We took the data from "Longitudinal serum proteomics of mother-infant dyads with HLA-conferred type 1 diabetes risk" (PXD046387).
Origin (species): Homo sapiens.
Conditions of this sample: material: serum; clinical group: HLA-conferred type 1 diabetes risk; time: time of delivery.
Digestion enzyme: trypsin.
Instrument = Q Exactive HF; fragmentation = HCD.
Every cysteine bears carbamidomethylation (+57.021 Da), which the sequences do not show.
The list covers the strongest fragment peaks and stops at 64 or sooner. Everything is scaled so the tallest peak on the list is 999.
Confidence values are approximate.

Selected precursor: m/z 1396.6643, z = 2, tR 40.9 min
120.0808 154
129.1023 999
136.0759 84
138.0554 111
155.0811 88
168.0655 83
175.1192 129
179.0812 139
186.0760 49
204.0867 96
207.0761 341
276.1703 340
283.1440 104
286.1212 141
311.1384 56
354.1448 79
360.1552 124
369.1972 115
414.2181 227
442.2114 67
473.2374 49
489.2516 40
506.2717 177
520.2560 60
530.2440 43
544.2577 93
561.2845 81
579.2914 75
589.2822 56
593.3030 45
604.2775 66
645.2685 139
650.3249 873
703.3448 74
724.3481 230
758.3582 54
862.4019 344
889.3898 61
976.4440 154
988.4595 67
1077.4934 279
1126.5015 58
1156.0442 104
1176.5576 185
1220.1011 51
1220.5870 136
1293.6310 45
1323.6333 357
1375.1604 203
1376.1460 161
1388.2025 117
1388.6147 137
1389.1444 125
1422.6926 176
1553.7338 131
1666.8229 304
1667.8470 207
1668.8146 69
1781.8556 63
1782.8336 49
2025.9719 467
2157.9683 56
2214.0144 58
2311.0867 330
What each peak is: y1 +R = 175.1192, y4 +PAY = 506.2717, y5 +S = 593.3030, y6 +G = 650.3249, y8 +PD = 862.4019, y9 +N = 976.4440, y10 +T = 1077.4934, y11 +V = 1176.5576, y12 +F = 1323.6333, y13 +V = 1422.6926, y14 +M = 1553.7338, y15 +L = 1666.8229, y16 +D = 1781.8556, y18 +PF = 2025.9719, y20 +GM = 2214.0144, y21 +P = 2311.0867, y21^2 = 1156.0442, y22^2 +K = 1220.1011, y23^2 +F = 1293.6310, b1 +[Carbamyl]-Y = 207.0761, b2 +F = 354.1448, b4 +KP = 579.2914, b9 = 1126.5015, y13-NH3^2 = 703.3448, b4-H2O = 561.2845, a1 = 179.0812, int PG = 155.0811, int FK = 276.1703, int PGM = 286.1212, int PFD = 360.1552, int KPGM = 414.2181, int PFDL = 473.2374, int PGMPF = 530.2440, int PFDLM = 604.2775, int PGMPFD = 645.2685, imm(F) = 120.0808, imm(Y) = 136.0759
First choice: [Carbamyl]-YFKPGMPFDLMVFVTNPDGSPAYR
P(correct): 90%
PTMs: carbamylation on the N-terminus | Molecular formula: C130H186N30O35S2 | Error: +0.1 ppm | Explained intensity: 65% | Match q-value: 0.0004 | Source protein: Complement C3 (C3, P01024) | Residues: 363-386 | Protein's organism: Homo sapiens | Stretches of unproven order: G5-M6, P7-F8, P17-D18, P21-Y23